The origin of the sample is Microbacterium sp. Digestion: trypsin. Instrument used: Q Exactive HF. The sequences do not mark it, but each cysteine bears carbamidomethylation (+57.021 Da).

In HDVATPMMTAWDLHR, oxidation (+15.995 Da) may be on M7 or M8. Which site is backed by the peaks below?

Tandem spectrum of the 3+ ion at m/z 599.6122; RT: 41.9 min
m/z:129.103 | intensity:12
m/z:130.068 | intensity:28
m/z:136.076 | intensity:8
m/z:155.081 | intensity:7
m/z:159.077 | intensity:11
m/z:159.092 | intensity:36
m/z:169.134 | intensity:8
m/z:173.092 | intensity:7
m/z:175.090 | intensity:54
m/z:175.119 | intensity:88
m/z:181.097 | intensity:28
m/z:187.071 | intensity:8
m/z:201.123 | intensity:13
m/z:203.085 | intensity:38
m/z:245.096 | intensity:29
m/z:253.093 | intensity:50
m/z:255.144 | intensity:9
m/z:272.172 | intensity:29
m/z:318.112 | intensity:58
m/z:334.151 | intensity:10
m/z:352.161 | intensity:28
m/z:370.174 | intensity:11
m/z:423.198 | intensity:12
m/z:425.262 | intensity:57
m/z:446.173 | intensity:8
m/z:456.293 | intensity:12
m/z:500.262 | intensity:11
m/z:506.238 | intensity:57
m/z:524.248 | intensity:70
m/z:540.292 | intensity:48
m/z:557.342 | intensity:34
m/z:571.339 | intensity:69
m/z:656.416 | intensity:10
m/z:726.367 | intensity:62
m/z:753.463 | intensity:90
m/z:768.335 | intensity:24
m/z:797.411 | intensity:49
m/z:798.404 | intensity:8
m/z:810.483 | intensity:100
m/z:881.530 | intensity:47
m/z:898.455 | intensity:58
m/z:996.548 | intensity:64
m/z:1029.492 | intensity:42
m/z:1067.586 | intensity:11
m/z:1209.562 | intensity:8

M7 is the modified position, so the peptide reads HDVATPM[+15.9949]MTAWDLHR. Judged by b7 at 768.335 and y8 at 1029.492, the fit is to M7 and not to M8.

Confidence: very high, 98%
What each peak is:
175.12  y1
425.26  y3
540.29  y4
726.37  y5
797.41  y6
898.46  y7
1029.49  y8
253.09  b2
352.16  b3
423.20  b4
524.25  b5
768.34  b7
334.15  b3-H2O
506.24  b5-H2O
155.08  internal AT-H2O
173.09  internal AT
245.10  internal PM[+15.9949]
159.09  immonium W
Likely co-fragmented peptide: MADAGPVTALPR, 2+, precursor 599.82. Ions: b2 203.09, y2 272.17, b3 318.11, b5 446.17, y4 456.29, y5 557.34, y7 753.46, y8 810.48, y10 996.55, y11 1067.59